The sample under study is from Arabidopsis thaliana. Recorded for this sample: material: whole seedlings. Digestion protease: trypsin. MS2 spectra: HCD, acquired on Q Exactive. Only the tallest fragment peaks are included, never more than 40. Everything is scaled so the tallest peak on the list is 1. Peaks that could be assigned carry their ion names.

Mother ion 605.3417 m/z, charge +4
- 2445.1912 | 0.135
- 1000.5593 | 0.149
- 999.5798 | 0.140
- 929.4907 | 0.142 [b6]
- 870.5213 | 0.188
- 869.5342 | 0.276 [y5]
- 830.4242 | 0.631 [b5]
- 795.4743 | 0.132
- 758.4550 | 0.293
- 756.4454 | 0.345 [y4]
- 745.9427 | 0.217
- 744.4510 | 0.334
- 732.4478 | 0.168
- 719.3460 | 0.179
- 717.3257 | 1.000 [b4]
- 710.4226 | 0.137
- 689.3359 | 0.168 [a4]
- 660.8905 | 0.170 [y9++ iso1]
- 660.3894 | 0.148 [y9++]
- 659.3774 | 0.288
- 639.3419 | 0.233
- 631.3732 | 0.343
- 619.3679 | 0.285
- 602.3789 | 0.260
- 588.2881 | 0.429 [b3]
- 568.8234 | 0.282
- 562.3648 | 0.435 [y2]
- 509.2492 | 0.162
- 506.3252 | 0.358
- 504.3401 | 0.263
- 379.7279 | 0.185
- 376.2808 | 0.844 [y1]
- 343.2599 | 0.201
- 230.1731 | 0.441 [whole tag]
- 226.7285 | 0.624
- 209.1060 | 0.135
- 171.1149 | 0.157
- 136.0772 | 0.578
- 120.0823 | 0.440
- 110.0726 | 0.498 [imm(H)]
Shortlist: {"[+229.1629]-NEDEIVAVIAHELGHWK[+229.1629]": "99%"}
Modifications: a TMT 6/10/11-plex tag on the N-terminus and a TMT 6/10/11-plex tag on K17; Elemental formula: C104[13C]8H174N26[15N]2O31; Precursor error: +11.1 ppm; Matched intensity: 45%; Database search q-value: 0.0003